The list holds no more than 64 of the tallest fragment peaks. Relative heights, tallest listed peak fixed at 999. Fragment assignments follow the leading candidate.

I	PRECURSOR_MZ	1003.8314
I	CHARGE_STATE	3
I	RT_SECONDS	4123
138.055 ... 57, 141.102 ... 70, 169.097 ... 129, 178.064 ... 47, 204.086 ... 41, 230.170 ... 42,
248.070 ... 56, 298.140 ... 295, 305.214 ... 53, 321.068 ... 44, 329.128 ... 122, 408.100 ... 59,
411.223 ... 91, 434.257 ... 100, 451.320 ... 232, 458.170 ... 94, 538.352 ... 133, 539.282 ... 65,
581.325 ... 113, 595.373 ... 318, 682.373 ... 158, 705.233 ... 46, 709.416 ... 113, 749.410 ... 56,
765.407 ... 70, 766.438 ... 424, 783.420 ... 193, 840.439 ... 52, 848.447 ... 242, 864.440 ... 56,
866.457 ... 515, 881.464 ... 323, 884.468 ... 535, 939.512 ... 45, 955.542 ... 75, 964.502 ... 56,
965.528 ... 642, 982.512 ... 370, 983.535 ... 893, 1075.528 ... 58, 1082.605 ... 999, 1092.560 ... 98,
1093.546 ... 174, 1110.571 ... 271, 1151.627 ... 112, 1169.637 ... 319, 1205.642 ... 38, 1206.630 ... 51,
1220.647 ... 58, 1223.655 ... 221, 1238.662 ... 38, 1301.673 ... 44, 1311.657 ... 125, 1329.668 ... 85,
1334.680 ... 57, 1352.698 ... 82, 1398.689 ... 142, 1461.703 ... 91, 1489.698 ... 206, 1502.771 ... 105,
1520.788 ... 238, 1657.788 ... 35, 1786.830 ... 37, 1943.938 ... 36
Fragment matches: 1082.605 b7 | 983.535 b6 | 965.528 b6-H2O | 884.468 b5 | 866.457 b5-H2O | 766.438 y5 | 982.512 y7 | 881.464 y6 | 1169.637 b8 | 595.373 y3 | 298.140 PAE internal | 1110.571 y8 | 1520.788 y12 | 451.320 y1 | 1223.655 y9 | 1489.698 b10 | 783.420 b4 | 1093.546 y8-NH3 | 682.373 b3 | 538.352 y2 | 169.097 PA internal | 1311.657 b9-H2O | 329.128 C(+57.02)PA internal | 581.325 b2 | 709.416 y4 | 1151.627 b8-H2O | 1502.771 y12-H2O | 434.257 b1 | 1092.560 y8-H2O | 458.170 C(+57.02)PAE internal | 411.223 PAEL internal | 1461.703 a10 | 1329.668 b9 | 1352.698 y10 | 955.542 a6 | 141.102 PA-CO internal | 765.407 b4-H2O | 539.282 PAELQ internal | 408.100 SC(+57.02)C(+57.02) internal | 1334.680 y10-H2O | 248.070 SC(+57.02) internal | 964.502 y7-H2O | 749.410 y5-NH3 | 864.440 y6-NH3 | 305.214 cleaved tag | 1206.630 y9-NH3 | 321.068 C(+57.02)C(+57.02) internal | 1301.673 a9 | 1205.642 y9-H2O | 1786.830 b13 | 1657.788 b12
Peptide candidates:
* (+304.21)-EFTTTVVSC(+57.02)C(+57.02)PAELQTDGNGSK(+304.21), 99%
Theoretical neutral mass: 3008.4716 Da; Mass error: +0.2 ppm; Intensity explained: 92%; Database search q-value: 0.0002; Source protein: Alanyl-tRNA editing protein Aarsd1 (Aarsd1, Q5XI97); Protein positions: 13-34; Neutral mass: 3008.472 Da; Residues the ladder does not order: P11-A12

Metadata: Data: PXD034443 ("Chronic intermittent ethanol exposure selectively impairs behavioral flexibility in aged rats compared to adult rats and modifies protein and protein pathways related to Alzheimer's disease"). The sample was prepared from Rattus norvegicus. Sample details: material: hippocampus; time: young adult (8 weeks old at start); tmt mix: ethanol gavage and water gavage rats; fraction: 21. Digested with trypsin. MS instrument: Q Exactive HF.